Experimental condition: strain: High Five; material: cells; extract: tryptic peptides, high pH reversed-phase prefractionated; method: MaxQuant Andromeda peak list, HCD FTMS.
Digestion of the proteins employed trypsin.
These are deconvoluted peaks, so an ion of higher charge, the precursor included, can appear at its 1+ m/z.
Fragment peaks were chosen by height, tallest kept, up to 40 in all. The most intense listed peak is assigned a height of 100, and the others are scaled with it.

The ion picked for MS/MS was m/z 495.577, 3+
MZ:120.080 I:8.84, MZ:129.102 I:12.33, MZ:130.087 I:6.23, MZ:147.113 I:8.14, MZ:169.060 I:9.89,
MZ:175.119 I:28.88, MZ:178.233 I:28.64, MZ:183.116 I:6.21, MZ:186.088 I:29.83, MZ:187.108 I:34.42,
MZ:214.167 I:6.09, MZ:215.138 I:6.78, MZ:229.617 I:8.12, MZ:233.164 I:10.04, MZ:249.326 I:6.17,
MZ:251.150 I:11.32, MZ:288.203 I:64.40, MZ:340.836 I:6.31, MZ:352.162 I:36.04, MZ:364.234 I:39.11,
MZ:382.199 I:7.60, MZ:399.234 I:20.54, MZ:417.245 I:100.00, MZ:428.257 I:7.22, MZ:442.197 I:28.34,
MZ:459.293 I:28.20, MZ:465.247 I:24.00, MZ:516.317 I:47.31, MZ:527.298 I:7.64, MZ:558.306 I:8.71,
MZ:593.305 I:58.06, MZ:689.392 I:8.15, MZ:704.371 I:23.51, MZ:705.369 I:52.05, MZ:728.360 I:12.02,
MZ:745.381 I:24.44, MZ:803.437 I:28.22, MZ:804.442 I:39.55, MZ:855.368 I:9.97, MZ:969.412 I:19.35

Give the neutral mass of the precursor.
A neutral mass of 1483.709 Da follows from (m/z − 1.00728) × 3.

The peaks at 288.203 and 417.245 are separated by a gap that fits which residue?
The separation is 129.042, consistent with glutamate (E) at residue mass 129.043.

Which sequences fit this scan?
1. DVHLQM[+15.9949]DNVEIR (secure)

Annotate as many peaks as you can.
175.119 (y1 +R), 288.203 (y2 +I), 417.245 (y3 +E), 516.317 (y4 +V), 745.381 (y6 +DN), 352.162 (b3 +DVH), 465.247 (b4 +L), 593.305 (b5 +Q), 855.368 (b7 +M[+15.9949]D), 969.412 (b8 +N), 399.234 (y3-H2O), 728.360 (y6-NH3), 187.108 (a2), 251.150 (int(HL))